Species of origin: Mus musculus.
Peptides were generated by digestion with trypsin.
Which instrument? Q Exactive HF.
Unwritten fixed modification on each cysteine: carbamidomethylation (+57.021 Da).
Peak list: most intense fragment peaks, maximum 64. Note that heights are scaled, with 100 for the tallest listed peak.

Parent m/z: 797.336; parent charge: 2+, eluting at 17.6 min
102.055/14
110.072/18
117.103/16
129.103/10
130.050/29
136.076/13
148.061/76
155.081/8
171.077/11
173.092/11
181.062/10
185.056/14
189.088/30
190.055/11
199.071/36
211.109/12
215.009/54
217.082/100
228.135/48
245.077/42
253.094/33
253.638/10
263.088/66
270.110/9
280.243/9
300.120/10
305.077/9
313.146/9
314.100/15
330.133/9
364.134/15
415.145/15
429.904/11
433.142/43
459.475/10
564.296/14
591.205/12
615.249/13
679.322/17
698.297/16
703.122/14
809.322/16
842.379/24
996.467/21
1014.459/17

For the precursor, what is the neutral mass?
1592.657 Da. Working: subtract the proton mass 1.00728 from the m/z, then multiply by 2.

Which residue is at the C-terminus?
E, that is, glutamate.

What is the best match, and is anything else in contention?
VQAQHDYTATDTDE (99%)

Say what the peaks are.
internal TD (217.082), y1 (148.061), y2 (263.088), b2 (228.135), y2-H2O (245.077), internal TD-H2O (199.071), internal HD (253.094), internal TD-CO (189.088), y1-H2O (130.050), b7 (842.379), b9-H2O (996.467), immonium H (110.072), b9 (1014.459), b6 (679.322), y3 (364.134), b5 (564.296), immonium E (102.055), immonium Y (136.076), b2-NH3 (211.109), internal TA (173.092), internal TA-H2O (155.081)